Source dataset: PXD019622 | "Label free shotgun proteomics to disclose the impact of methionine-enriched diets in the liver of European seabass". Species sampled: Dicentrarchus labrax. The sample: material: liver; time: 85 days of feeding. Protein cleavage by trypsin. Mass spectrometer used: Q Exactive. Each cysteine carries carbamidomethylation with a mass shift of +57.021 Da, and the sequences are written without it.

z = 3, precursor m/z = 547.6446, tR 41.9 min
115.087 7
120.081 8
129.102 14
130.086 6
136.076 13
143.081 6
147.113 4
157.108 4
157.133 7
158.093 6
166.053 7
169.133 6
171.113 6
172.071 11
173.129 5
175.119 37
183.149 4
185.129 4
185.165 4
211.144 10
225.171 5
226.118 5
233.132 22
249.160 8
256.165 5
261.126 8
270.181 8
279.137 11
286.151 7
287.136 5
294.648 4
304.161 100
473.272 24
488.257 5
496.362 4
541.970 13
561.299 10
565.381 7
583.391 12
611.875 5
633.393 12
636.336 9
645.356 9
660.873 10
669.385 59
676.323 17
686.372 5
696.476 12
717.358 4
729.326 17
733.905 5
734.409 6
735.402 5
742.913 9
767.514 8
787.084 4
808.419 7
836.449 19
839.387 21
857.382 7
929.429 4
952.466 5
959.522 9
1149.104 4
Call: RLLISLAQGNRDER
Confidence: 99%
Chemical formula: C68H121N25O22; Calculated mass: 1639.9118 Da; Mass error: +0.1 ppm; Share of listed intensity explained: 51%; Protein match: Annexin (anxa11a, A0A8C4GN54); Protein positions: 401-414; Order not shown by the fragments: Q8-R11
Annotation: 304.161 [y(2)]; 669.385 [b(12)²⁺]; 175.119 [y(1)]; 729.326 [y(6)-NH3]; 541.970 [parent-NH3³⁺]; 583.391 [b(5)]; 696.476 [b(6)]; 172.071 [GN internal]; 660.873 [b(12)-NH3²⁺]; 742.913 [y(13)²⁺]; 767.514 [b(7)]; 857.382 [y(7)-NH3]; 157.133 [LA-CO internal]; 565.381 [b(5)-H2O]; 286.151 [y(2)-H2O]; 734.409 [b(13)²⁺ 13C]; 158.093 [y(1)-NH3]; 733.905 [b(13)²⁺]; 686.372 [y(12)²⁺]; 611.875 [b(11)²⁺]; 287.136 [y(2)-NH3]; 157.108 [y(1)-H2O]; 185.129 [LA internal]; 496.362 [b(4)]